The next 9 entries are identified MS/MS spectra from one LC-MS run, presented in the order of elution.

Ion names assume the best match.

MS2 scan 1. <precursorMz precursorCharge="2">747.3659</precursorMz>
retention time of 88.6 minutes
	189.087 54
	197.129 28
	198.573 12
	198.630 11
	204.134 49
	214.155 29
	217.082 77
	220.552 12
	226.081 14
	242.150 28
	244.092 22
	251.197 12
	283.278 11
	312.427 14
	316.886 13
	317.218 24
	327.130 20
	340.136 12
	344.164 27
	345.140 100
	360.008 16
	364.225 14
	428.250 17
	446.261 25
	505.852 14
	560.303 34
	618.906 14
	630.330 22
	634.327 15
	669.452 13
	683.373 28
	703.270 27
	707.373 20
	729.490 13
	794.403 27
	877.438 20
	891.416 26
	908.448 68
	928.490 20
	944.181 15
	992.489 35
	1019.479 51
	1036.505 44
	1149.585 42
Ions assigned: 189.09: a2, 204.13: y2, 214.16: internal QI-CO, 217.08: b2, 226.08: internal NE-H2O, 242.15: internal QI, 244.09: internal NE, 317.22: y3, 327.13: b3-H2O, 345.14: b3, 428.25: y4-H2O, 446.26: y4, 560.30: y5, 707.37: y6, 794.40: y7, 891.42: y8-NH3, 908.45: y8, 1019.48: y9-NH3, 1036.51: y9, 1149.59: y10
First choice: SEQIQNSFNELGK
Confidence in the match: 99%
Monoisotopic mass: 1492.7158 Da; Share of listed intensity explained: 65%; Observed mass: 1492.717 Da

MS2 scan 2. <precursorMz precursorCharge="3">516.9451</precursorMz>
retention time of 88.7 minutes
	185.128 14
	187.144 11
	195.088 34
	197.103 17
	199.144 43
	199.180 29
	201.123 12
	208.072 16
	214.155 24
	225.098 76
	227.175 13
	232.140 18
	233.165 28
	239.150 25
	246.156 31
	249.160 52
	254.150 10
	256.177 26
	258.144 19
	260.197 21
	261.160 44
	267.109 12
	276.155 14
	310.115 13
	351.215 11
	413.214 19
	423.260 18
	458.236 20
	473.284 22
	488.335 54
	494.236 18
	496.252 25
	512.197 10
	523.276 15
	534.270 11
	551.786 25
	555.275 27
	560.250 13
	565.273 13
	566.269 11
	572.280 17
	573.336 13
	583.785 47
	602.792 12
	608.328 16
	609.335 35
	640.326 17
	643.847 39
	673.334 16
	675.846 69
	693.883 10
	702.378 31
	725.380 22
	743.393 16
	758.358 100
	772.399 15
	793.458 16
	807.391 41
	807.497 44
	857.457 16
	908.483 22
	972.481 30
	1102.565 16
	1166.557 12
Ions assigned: 199.14: b2, 258.14: y2-H2O, 276.16: y2, 310.12: internal GHD, 413.21: y3, 496.25: y4-CH4SO, 523.28: y9-CH4SO²⁺, 551.79: y10-CH4SO²⁺, 555.28: y9²⁺, 560.25: y4, 583.79: y10²⁺, 608.33: y11-CH4SO²⁺, 609.34: y5-CH4SO, 640.33: y11²⁺, 643.85: y12-CH4SO²⁺, 673.33: y5, 675.85: y12²⁺, 725.38: y13²⁺, 793.46: y7-CH4SO, 857.46: y7, 908.48: y8-CH4SO, 972.48: y8, 1102.57: y10-CH4SO, 1166.56: y10
First choice: VVAIGHDALLM[Oxidation]HEK
Confidence in the match: 99%
Monoisotopic mass: 1547.8130 Da; Share of listed intensity explained: 37%; Observed mass: 1547.813 Da

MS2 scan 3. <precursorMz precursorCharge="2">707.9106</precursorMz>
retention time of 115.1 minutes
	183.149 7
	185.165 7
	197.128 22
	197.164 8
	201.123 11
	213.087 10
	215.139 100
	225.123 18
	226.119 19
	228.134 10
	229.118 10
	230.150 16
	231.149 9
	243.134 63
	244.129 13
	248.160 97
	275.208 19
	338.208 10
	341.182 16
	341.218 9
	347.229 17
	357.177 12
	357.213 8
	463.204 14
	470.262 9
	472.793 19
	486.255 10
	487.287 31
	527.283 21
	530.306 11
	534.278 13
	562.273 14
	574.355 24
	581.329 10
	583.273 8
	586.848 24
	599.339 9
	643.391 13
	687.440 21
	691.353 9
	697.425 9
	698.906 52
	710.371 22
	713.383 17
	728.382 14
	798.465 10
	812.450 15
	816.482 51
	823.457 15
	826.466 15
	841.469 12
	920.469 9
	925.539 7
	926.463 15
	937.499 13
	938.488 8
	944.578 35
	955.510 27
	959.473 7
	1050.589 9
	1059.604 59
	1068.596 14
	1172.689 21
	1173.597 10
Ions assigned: 201.12: internal VT, 215.14: a2, 225.12: b2-H2O, 228.13: internal IN, 229.12: internal LD, 230.15: y2-H2O, 243.13: b2, 244.13: internal DK, 248.16: y2, 338.21: b3-H2O, 341.22: internal INL, 347.23: y3, 357.18: internal EIN, 357.21: internal LDK, 470.26: internal EINL, 472.79: y8²⁺, 486.26: internal LDKE, 530.31: y9²⁺, 574.36: y5, 581.33: b5-H2O, 586.85: y10²⁺, 599.34: b5, 643.39: y11²⁺, 687.44: y6, 698.91: parent-H2O²⁺, 710.37: b6-H2O, 728.38: b6, 798.47: y7-H2O, 816.48: y7, 823.46: b7-H2O, 841.47: b7, 937.50: b8-H2O, 938.49: b8-NH3, 944.58: y8, 955.51: b8, 1050.59: b9-H2O, 1059.60: y9, 1068.60: b9, 1172.69: y10
First choice: ELLDKEINLVTK
Confidence in the match: 99%
Monoisotopic mass: 1413.8079 Da; Share of listed intensity explained: 73%; Observed mass: 1413.807 Da

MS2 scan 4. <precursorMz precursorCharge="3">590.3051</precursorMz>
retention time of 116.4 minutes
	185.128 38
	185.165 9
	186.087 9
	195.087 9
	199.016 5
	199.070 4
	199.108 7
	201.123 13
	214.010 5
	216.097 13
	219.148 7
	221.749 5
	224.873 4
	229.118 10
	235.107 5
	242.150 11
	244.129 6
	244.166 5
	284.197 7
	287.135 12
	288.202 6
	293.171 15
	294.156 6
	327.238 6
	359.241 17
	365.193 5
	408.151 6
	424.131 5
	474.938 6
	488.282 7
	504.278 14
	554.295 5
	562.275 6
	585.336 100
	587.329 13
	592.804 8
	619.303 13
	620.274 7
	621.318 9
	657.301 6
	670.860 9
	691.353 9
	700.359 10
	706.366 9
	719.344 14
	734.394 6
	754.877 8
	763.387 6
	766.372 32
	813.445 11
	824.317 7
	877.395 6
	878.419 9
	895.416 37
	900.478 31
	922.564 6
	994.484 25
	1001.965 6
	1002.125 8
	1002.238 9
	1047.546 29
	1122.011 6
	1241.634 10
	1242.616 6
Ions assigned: 244.13: b3, 287.14: internal ATN, 288.20: y2, 293.17: y5²⁺, 294.16: internal VGH, 359.24: y3, 365.19: internal AVGH, 488.28: y4, 585.34: y5, 592.80: y10²⁺, 621.32: y11²⁺, 670.86: y12²⁺, 700.36: y6, 706.37: y13²⁺, 754.88: y14-NH3²⁺, 763.39: y14²⁺, 813.45: y7, 900.48: y8, 1047.55: y9, 1241.63: y11
First choice: AATNAVGHFSIDPEALR
Confidence in the match: 99%
Monoisotopic mass: 1767.8904 Da; Share of listed intensity explained: 42%; Observed mass: 1767.893 Da
Likely also present: ALVEFDESIR (2+, m/z 589.81): 185.13: b2, 284.20: b3, 504.28: y4, 619.30: y5, 766.37: y6, 895.42: y7, 994.48: y8

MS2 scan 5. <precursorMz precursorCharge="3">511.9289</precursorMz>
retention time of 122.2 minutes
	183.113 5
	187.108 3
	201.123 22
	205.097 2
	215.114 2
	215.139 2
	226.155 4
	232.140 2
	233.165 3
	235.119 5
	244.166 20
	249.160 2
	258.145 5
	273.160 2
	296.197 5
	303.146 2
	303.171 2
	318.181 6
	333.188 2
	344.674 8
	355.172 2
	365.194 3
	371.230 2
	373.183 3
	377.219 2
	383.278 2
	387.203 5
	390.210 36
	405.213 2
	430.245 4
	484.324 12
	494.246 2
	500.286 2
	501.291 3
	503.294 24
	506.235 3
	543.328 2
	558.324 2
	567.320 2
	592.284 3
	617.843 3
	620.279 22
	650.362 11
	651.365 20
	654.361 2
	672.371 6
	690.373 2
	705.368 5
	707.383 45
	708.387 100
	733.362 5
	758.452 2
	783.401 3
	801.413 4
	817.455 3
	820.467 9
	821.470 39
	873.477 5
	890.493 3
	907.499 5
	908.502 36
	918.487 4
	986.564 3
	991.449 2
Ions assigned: 226.16: y2-H2O, 244.17: y2, 303.15: b2-NH3, 430.25: y3, 506.24: b4, 543.33: y4, 592.28: a5, 620.28: b5, 654.36: y5-H2O, 672.37: y5, 705.37: a6, 733.36: b6, 783.40: y6-H2O, 801.41: y6, 991.45: b8
First choice: YRDANLEELWPK
Confidence in the match: 90%
Monoisotopic mass: 1532.7623 Da; Share of listed intensity explained: 16%; Observed mass: 1532.765 Da
Likely also present: LSIGFIGTGR (2+, m/z 510.80): 201.12: b2, 232.14: y2, 333.19: y3, 371.23: b4, 390.21: y4, 503.29: y5, 650.36: y6, 707.38: y7, 820.47: y8, 907.50: y9

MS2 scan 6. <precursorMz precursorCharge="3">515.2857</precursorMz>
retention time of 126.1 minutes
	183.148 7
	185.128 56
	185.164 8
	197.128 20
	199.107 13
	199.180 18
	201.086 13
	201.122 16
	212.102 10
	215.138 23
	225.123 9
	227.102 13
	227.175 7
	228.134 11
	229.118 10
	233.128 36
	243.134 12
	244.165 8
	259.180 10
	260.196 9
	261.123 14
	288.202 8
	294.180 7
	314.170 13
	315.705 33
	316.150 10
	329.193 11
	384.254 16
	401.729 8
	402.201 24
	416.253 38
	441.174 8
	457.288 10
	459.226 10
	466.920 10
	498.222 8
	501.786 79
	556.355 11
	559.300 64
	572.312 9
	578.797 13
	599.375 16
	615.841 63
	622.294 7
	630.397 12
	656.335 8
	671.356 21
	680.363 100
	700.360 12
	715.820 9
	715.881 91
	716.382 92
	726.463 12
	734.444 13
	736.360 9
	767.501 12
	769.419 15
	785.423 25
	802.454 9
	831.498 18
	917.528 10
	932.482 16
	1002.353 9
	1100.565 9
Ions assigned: 185.13: b2, 201.09: internal AE, 201.12: internal SL, 215.14: internal EI-CO, 225.12: internal EI-H2O, 229.12: internal ID, 243.13: internal EI, 314.17: b3, 315.71: y5²⁺, 316.15: internal IDS, 401.73: y7²⁺, 501.79: y9²⁺, 559.30: y10²⁺, 615.84: y11²⁺, 630.40: y5, 671.36: y12-H2O²⁺, 680.36: y12²⁺, 715.88: y13²⁺, 716.38: y13²⁺ M+1, 785.42: y7-NH3, 802.45: y7, 1100.57: y10-NH3
First choice: LAEIDSLGDLVSRR
Confidence in the match: 99%
Monoisotopic mass: 1542.8366 Da; Share of listed intensity explained: 59%; Observed mass: 1542.835 Da

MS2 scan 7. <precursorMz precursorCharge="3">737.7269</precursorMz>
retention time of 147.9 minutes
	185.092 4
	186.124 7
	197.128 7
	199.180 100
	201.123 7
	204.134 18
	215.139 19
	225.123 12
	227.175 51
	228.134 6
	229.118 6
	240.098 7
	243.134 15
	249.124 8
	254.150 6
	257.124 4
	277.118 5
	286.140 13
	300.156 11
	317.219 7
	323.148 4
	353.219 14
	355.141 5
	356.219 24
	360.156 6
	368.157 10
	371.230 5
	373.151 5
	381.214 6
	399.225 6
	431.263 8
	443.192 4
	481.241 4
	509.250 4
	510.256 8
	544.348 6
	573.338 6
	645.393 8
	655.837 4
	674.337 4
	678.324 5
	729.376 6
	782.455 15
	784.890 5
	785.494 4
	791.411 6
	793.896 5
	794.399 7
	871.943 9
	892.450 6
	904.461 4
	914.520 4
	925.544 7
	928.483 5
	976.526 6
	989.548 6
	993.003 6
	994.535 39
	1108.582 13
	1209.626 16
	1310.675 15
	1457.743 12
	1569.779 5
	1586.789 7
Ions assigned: 186.12: y2-H2O, 197.13: internal TL-H2O, 199.18: a2, 201.12: internal VE-CO, 204.13: y2, 215.14: internal TL, 225.12: internal IE-H2O, 227.18: b2, 228.13: internal LN, 229.12: internal VE, 243.13: internal IE, 249.12: internal FT, 277.12: internal EF, 286.14: internal GVE, 300.16: internal ELG, 317.22: y3, 356.22: b3, 399.23: internal ELGV, 431.26: y4, 544.35: y5, 645.39: y6, 655.84: y12²⁺, 678.32: internal PDHTLN, 729.38: y13²⁺, 782.46: y7, 784.89: y14-H2O²⁺, 793.90: y14²⁺, 794.40: y14²⁺ M+1, 871.94: y16²⁺, 928.48: y17²⁺, 976.53: y9-H2O, 993.00: y18²⁺, 994.54: y9, 1108.58: y10, 1209.63: y11, 1310.68: y12, 1457.74: y13, 1586.79: y14
First choice: LIELGVEFTTNPDHTLNLGK
Confidence in the match: 99%
Monoisotopic mass: 2210.1583 Da; Share of listed intensity explained: 78%; Observed mass: 2210.159 Da

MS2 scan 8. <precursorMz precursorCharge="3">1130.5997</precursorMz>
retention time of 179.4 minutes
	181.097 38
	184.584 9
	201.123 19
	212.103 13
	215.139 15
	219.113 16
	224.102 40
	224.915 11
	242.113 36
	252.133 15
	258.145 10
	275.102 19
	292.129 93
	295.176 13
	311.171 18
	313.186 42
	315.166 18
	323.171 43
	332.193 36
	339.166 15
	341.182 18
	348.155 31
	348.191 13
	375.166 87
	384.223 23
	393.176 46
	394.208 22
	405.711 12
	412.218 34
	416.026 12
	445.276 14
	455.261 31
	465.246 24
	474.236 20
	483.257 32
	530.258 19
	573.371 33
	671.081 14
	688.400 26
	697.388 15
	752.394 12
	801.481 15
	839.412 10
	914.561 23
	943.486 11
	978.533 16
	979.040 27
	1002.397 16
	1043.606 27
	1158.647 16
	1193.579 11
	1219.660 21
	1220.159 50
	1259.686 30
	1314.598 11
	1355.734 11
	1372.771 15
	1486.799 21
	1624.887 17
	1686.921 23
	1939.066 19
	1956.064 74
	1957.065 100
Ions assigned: 201.12: y2-NH3, 215.14: internal LT, 219.11: internal FA, 224.10: internal PGS-H2O, 242.11: internal PGS, 258.15: internal SVA, 275.10: b2-NH3, 292.13: b2, 315.17: y3-NH3, 332.19: y3, 341.18: internal PGSV, 348.16: internal FAE, 348.19: internal TVF, 375.17: b3-H2O, 393.18: b3, 412.22: internal PGSVA, 445.28: y4, 474.24: b4-H2O, 483.26: internal PGSVAA, 573.37: y5, 688.40: y6, 801.48: y7, 914.56: y8, 978.53: y18²⁺, 979.04: y18²⁺ M+1, 1043.61: y9, 1158.65: y10, 1193.58: b11, 1219.66: y24²⁺, 1220.16: y24²⁺ M+1, 1259.69: y11, 1355.73: y12-NH3, 1372.77: y12, 1486.80: y13, 1686.92: y15, 1956.06: y18, 1957.07: y18 M+1
First choice: YQTVFAELPGSVAAPTASLNLTDELLDKINAK
Confidence in the match: 99%
Monoisotopic mass: 3388.7766 Da; Share of listed intensity explained: 70%; Observed mass: 3388.777 Da

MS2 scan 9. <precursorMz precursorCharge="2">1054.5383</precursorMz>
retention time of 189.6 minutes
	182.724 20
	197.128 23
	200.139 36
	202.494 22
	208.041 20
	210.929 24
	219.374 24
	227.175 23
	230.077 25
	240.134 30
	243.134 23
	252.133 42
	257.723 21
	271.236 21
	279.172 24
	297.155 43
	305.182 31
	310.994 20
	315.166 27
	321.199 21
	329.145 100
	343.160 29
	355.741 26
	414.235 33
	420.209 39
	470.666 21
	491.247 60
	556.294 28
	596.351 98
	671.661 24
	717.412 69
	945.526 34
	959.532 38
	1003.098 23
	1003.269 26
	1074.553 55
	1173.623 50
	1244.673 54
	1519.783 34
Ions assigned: 305.18: y3, 329.15: b3, 343.16: internal DNL, 420.21: y4, 491.25: y5, 717.41: y7, 945.53: y9, 1244.67: y12, 1519.78: y15
First choice: VDNLFSSTEGIIDLLADGTK
Confidence in the match: 90%
Monoisotopic mass: 2107.0685 Da; Share of listed intensity explained: 33%; Observed mass: 2107.062 Da

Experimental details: The sample derives from Chlorobaculum tepidum TLS. Digestion: trypsin. The spectra were recorded with HCD fragmentation.